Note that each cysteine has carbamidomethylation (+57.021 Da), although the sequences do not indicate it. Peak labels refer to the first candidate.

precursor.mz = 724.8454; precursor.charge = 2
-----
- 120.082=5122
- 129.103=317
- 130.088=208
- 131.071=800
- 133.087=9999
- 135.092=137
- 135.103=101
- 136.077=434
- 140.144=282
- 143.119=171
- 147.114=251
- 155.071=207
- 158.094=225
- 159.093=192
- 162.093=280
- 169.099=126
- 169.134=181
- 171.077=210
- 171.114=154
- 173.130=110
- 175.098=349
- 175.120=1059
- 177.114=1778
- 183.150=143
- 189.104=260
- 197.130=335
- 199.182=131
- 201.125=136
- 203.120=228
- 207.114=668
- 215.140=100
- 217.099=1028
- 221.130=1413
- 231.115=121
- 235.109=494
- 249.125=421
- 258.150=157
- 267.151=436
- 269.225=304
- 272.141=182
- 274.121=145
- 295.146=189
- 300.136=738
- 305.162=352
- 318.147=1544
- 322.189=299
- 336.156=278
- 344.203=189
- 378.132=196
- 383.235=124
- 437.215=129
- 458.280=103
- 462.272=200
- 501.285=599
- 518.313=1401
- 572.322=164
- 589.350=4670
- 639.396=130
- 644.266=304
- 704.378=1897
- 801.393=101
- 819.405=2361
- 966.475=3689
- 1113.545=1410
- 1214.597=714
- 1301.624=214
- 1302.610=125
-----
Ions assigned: y1 +R = 175.120, y2 +F = 322.189, y4 +PV = 518.313, y5 +A = 589.350, y6 +D = 704.378, y7 +D = 819.405, y8 +F = 966.475, y9 +F = 1113.545, y10 +T = 1214.597, y11 +S = 1301.624, b2 +FS = 235.109, b3 +T = 336.156, y1-NH3 = 158.094, y2-NH3 = 305.162, y4-NH3 = 501.285, y5-NH3 = 572.322, y7-H2O = 801.393, b2-H2O = 217.099, b3-H2O = 318.147, a2 = 207.114, int AP = 169.099, int PV-CO = 169.134, int PV = 197.130, int TF-CO = 221.130, int TF-H2O = 231.115, int TF = 249.125, int FF-CO = 267.151, int FF = 295.146, int FDD = 378.132, imm. F = 120.082
Sequence: FSTFFDDAPVFR (confidence 0.99)
PTMs: none
Intensity explained: 62%
Cleavages seen: 10 of 11
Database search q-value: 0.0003
Source protein: Pre-mRNA-splicing factor ATP-dependent RNA helicase DHX16 (DHX16, O60231)
Organism: Homo sapiens

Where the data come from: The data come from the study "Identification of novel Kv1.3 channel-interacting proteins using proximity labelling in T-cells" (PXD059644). Source species: Homo sapiens. Recorded for this sample: strain: Jurkat clone E6-1; material: cells; medium: RPMI-1640 with 10% FBS. For digestion, trypsin was used. The measurements were made on Q Exactive. Charge deconvolution was applied to those fragments whose charge was readable.